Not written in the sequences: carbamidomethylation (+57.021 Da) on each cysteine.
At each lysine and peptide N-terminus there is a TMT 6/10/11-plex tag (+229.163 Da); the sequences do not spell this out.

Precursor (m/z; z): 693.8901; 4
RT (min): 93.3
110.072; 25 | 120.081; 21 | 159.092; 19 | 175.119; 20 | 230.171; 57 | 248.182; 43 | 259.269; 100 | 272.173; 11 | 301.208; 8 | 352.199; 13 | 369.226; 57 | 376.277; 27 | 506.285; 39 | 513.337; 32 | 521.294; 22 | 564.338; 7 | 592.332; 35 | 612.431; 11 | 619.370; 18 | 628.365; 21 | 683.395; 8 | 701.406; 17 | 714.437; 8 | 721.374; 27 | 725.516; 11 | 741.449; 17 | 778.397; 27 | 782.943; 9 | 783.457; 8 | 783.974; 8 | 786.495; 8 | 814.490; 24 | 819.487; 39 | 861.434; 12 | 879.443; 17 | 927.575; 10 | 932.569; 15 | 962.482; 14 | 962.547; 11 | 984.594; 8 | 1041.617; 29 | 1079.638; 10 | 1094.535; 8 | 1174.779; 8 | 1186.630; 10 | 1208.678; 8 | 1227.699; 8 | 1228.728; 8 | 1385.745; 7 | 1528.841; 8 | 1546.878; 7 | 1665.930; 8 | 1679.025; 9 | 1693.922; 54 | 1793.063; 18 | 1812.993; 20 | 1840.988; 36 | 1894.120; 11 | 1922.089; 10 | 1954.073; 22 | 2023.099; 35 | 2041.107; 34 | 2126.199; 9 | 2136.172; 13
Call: AYGAEGTTNLKEFISLLHPPR
ID confidence: 99%
Elemental formula: C121[13C]8H204N30[15N]2O35 | Theoretical neutral mass: 2771.5376 Da | Error: -2.3 ppm | Intensity explained: 62% | Bond coverage: 18 of 20 | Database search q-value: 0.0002 | Protein match: Putative 6-phosphogluconate dehydrogenase YqeC (yqeC, P54448)
Fragment assignments:
- 110.072: imm(H)
- 120.081: imm(F)
- 175.119: y1
- 230.171: intact tag
- 272.173: y2
- 301.208: b1
- 352.199: y3-17
- 369.226: y3
- 506.285: y4
- 521.294: b3
- 564.338: a4
- 592.332: b4
- 619.370: y5
- 714.437: NLKE internal
- 721.374: b5
- 778.397: b6
- 782.943: b11^2
- 819.487: y7
- 861.434: b7-18
- 879.443: b7
- 932.569: y8
- 962.482: b8-18
- 1079.638: y9
- 1094.535: b9
- 1208.678: y10
- 1546.878: b11-18
- 1665.930: a12
- 1679.025: y12
- 1693.922: b12
- 1793.063: y13
- 1812.993: a13
- 1840.988: b13
- 1894.120: y14
- 1954.073: b14
- 2023.099: b15-18
- 2041.107: b15
- 2136.172: b16-18

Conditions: Source species: Bacillus subtilis PY79. Enzymatic digestion was performed using trypsin. Which instrument? Orbitrap Fusion.